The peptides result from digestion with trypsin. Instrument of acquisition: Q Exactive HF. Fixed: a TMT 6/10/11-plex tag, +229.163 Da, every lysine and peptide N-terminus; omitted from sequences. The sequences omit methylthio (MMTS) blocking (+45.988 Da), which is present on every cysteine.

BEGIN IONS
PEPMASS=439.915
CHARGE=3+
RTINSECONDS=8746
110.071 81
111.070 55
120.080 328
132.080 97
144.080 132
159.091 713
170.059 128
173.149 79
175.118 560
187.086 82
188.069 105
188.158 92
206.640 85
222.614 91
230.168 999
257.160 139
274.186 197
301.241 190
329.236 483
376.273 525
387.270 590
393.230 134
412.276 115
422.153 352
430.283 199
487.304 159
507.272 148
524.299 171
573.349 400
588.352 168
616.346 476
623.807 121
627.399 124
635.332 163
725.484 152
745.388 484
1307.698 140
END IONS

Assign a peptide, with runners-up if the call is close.
#1 VTGEEWLVR (99%)

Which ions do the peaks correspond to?
imm W = 159.09; y1 = 175.12; intact tag = 230.17; y2-NH3 = 257.16; y2 = 274.19; a1 = 301.24; b1 = 329.24; y3 = 387.27; b2-H2O = 412.28; b2 = 430.28; b3 = 487.30; y4 = 573.35; a4 = 588.35; b4 = 616.35; b5 = 745.39